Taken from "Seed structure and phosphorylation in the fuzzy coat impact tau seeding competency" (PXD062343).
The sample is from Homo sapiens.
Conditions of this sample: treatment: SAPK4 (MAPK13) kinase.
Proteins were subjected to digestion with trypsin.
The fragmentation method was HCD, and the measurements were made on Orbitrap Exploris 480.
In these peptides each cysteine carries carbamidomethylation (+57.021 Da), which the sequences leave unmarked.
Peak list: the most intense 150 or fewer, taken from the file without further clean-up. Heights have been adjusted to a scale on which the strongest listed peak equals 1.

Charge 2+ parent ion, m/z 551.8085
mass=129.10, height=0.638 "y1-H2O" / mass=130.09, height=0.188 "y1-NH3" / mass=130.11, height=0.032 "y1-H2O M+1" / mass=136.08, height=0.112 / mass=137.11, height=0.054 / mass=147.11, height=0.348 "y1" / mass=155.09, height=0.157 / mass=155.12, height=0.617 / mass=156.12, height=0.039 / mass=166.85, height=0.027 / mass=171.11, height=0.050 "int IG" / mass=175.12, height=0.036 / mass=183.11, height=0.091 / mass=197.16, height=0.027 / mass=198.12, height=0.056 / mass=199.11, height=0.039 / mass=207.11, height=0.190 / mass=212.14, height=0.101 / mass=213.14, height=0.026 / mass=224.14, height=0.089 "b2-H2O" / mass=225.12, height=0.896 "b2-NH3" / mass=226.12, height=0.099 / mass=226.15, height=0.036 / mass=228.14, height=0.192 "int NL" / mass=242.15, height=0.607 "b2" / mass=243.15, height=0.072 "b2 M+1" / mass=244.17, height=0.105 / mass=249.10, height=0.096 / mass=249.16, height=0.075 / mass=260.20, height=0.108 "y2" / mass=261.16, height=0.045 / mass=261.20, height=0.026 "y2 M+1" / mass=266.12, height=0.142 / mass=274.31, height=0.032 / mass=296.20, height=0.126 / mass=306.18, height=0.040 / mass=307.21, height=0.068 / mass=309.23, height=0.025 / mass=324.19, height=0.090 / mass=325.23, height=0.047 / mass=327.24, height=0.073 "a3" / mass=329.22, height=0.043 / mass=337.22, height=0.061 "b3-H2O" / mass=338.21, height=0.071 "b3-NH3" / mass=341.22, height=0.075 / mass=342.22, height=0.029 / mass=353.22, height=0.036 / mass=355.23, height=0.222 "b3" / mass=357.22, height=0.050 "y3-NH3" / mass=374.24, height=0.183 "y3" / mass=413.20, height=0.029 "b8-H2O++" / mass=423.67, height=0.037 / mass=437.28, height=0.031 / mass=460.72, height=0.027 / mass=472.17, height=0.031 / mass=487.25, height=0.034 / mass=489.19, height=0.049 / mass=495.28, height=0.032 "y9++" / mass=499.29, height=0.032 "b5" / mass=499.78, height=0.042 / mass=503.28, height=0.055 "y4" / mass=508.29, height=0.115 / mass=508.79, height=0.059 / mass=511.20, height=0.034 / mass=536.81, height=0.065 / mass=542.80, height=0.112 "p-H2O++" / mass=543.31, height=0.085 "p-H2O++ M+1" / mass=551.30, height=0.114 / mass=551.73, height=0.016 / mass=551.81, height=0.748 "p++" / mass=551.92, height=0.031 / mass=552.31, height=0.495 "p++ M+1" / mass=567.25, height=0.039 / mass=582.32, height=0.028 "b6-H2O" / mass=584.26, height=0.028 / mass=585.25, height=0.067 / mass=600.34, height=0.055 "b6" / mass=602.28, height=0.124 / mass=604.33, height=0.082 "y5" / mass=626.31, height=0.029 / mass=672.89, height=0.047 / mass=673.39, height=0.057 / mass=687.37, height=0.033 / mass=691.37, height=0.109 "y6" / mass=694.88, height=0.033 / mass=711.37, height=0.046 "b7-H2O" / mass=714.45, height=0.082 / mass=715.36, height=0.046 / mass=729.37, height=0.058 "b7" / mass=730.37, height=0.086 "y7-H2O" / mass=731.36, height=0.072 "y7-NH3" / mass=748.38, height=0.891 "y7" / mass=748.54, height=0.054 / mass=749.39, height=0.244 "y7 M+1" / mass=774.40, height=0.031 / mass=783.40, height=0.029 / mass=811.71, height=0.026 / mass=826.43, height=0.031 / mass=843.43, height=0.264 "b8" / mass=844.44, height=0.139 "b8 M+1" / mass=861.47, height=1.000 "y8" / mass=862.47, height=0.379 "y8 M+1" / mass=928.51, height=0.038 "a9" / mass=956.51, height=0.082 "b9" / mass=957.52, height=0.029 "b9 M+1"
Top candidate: [+26.0157]-SKIGSTENLK - probable, 85%
Modified residues: an acetaldehyde adduct on the N-terminus
Share of listed intensity explained: 68%
Bonds covered: 9 of 9
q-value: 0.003
Protein match: Microtubule-associated protein tau (MAPT, P10636)
Position in protein: 575-584
Species: Homo sapiens
Measured neutral mass: 1101.602 Da